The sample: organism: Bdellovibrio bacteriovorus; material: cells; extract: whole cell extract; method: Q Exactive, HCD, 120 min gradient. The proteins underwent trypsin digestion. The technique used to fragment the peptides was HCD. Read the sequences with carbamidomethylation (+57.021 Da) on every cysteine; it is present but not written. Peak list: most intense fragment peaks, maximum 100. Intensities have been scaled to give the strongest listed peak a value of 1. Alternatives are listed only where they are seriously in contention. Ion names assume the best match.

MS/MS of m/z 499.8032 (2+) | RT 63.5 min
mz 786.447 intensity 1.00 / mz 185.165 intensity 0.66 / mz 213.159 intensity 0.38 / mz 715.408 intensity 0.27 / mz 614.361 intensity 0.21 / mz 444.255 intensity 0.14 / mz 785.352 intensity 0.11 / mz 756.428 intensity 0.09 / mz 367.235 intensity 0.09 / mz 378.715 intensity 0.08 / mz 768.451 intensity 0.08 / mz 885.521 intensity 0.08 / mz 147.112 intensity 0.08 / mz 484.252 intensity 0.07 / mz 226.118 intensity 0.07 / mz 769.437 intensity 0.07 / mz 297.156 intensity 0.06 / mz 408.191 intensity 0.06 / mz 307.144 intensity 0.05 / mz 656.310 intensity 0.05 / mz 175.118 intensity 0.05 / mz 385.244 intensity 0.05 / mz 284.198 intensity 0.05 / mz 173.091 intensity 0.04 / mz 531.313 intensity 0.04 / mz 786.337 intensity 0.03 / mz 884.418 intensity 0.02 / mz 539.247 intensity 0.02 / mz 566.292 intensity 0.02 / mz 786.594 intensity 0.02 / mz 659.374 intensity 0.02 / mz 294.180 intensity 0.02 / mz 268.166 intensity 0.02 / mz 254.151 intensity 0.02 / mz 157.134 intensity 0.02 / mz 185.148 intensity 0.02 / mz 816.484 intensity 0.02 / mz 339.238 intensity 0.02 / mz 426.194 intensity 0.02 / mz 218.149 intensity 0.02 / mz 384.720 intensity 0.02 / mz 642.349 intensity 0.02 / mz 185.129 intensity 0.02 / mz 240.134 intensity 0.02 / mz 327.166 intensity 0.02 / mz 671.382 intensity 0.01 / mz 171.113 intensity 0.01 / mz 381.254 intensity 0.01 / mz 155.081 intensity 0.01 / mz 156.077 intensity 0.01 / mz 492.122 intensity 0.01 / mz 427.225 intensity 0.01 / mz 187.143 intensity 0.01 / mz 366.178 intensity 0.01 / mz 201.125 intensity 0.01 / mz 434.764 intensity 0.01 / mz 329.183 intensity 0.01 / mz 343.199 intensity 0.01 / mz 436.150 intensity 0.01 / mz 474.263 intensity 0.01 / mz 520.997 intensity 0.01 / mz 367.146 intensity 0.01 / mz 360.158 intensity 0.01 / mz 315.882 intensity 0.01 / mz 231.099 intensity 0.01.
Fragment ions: 175.118: y1 +R, 444.255: y4 +PAT, 614.361: y6 +IG, 715.408: y7 +T, 786.447: y8 +A, 885.521: y9 +V, 213.159: b2 +IV, 284.198: b3 +A, 385.244: b4 +T, 427.225: y4-NH3, 484.252: y5-NH3, 384.720: y8-H2O++, 367.235: b4-H2O, 185.165: a2, 155.081: internal-GP, 171.113: internal-VA, 173.091: internal-AT, 226.118: internal-GPA, 268.166: internal-IGP, 327.166: internal-GPAT, 343.199: internal-ATIG
Match: IVATIGPATR
Chance of being right: 0.99
Modifications: none | Chemical formula: C44H79N13O13 | Monoisotopic mass: 997.5920 Da | Error: -0.2 ppm | Share of listed intensity explained: 71% | Bonds covered: 6 of 9 | Measured neutral mass: 997.592 Da | Order taken from the database: I5-G6, P7-T9